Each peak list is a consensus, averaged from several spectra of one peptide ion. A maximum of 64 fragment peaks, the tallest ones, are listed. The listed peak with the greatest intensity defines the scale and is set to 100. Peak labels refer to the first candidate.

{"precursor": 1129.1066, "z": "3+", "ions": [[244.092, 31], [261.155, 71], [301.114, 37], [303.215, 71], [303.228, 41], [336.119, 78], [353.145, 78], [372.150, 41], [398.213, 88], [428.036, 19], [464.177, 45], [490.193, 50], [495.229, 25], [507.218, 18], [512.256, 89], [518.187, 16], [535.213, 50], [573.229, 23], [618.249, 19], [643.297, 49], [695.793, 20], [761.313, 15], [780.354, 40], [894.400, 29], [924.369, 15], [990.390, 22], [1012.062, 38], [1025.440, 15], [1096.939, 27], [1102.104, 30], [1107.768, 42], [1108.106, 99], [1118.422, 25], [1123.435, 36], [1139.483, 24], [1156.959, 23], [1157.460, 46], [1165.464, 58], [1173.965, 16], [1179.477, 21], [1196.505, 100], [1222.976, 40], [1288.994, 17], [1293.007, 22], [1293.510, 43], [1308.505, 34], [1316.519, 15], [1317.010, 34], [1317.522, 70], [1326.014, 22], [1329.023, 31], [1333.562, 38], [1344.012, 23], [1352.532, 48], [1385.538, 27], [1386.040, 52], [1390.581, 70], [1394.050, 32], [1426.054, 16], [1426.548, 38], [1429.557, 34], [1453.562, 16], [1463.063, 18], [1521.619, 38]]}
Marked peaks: 261.155 -> y3 | 398.213 -> y4 | 512.256 -> y5 | 643.297 -> y6 | 780.354 -> y7 | 894.400 -> y8 | 1025.440 -> y9 | 1139.483 -> y10 | 1196.505 -> y11 | 1333.562 -> y12 | 1390.581 -> y13 | 695.793 -> y13++ | 1521.619 -> y14 | 761.313 -> y14++ | 1096.939 -> y20++ | 1165.464 -> y21++ | 1222.976 -> y22++ | 1317.010 -> y24++ | 1352.532 -> y25++ | 1426.054 -> y26++ | 336.119 -> b3 | 464.177 -> b4 | 535.213 -> b5 | 495.229 -> y5-NH3 | 1179.477 -> y11-NH3 | 1156.959 -> y21-NH3++ | 1308.505 -> y24-NH3++ | 1344.012 -> y25-NH3++ | 1394.050 -> y26-CH4SO++ | 518.187 -> b5-NH3 | 618.249 -> b6-CH4SO | 507.218 -> a5 | 1107.768 -> p-CH4SO+++ | 1123.435 -> p-NH3+++ | 244.092 -> internal DQ | 301.114 -> internal GDQ | 372.150 -> internal GDQA | 1108.106 -> p-CH4SO+++ isotope | 1157.460 -> y21-NH3++ isotope | 1317.522 -> y24++ isotope | 1426.548 -> y26++ isotope
Best hit: YGDQAM[Oxidation]AGMDHSQMMGHMGHGNMNHMNHGGK
Assignment confidence: strong, 95%
Mods: oxidation on M6
Formula: C133H201N47O44S7
Theoretical neutral mass: 3384.2981 Da
Matched intensity: 71%
Source protein: Multicopper oxidase CueO (cueO, P36649)
Position in protein: 371-401
Taxon: Escherichia coli

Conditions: Derived from Escherichia coli. Fragmentation method: HCD.